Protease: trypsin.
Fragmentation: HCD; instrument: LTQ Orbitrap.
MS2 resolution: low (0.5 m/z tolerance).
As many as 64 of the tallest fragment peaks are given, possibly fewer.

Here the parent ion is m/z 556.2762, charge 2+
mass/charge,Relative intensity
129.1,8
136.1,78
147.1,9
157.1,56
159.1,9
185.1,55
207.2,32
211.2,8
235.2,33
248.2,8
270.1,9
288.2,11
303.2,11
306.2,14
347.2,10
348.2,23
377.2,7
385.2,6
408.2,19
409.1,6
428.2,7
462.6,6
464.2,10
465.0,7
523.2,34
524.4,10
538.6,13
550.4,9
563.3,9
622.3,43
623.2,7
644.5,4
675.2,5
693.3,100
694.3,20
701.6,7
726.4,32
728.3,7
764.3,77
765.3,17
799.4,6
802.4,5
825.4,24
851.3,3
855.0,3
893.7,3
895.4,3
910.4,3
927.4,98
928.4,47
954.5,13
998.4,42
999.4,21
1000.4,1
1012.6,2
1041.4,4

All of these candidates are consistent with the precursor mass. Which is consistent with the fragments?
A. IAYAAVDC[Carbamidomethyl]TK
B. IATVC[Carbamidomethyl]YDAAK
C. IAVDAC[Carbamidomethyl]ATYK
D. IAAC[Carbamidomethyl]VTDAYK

The answer is A. Matches among the b and y ions: 13 for A, 6 for B, 7 for C and 7 for D.

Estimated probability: 99%
Fragment ions: y1-18 (129.1) | immonium Y (136.1) | y1 (147.1) | a2 (157.1) | b2 (185.1) | y2 (248.2) | y6^2+ (347.2) | b3 (348.2) | y3 (408.2) | y3 isotope (409.1) | y8^2+ (464.2) | y4 (523.2) | y4 isotope (524.4) | y5 (622.3) | y5 isotope (623.2) | y6-18 (675.2) | y6 (693.3) | y6 isotope (694.3) | y7 (764.3) | y7 isotope (765.3) | y8-17 (910.4) | y8 (927.4) | y8 isotope (928.4) | y9 (998.4) | y9 isotope (999.4)